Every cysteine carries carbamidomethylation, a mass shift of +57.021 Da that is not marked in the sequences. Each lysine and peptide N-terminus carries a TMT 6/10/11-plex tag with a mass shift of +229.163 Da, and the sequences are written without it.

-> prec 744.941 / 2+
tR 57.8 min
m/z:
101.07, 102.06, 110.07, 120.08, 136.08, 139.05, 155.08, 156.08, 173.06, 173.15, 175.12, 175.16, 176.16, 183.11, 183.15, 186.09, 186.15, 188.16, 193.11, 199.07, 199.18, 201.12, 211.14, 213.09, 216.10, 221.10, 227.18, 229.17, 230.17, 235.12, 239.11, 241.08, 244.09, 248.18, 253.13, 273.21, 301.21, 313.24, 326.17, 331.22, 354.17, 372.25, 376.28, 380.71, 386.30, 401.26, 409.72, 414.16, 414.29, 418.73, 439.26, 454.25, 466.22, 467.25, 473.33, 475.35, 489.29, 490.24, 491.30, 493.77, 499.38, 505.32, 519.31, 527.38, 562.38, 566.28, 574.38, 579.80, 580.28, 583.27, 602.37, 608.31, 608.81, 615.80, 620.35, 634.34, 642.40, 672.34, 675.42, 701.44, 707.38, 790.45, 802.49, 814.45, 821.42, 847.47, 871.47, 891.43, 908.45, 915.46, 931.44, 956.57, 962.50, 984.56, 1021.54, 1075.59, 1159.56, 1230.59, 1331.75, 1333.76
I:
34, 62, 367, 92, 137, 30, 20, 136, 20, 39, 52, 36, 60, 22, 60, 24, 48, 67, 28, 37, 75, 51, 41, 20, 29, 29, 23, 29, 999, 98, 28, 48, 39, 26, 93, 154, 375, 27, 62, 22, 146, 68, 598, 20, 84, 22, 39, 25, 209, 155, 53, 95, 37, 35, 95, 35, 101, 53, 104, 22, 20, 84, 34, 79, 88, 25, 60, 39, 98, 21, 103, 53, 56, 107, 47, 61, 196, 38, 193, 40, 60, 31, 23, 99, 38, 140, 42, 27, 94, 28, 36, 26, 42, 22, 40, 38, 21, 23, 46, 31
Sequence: AILDGN[Deamidated]GLEK - 0.99
Mods: deamidation on N6
Matched intensity: 44%
Bond coverage: 9 of 9
Precursor neutral mass: 1487.867 Da
Residues the ladder does not order: none
Labelled peaks: 376.28 y(1); 505.32 y(2); 675.42 y(4); 790.45 y(5); 847.47 y(6); 962.50 y(7); 1075.59 y(8); 301.21 b(1); 414.29 b(2); 527.38 b(3); 642.40 b(4); 814.45 b(6); 871.47 b(7); 984.56 b(8); 273.21 a(1); 386.30 a(2); 499.38 a(3); 956.57 a(8); 102.06 immonium E; 230.17 tag ion

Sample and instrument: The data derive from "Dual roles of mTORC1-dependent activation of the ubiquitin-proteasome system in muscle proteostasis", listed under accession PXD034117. The sample was prepared from Mus musculus. Protease: trypsin. The mass spectrometer was Q Exactive HF.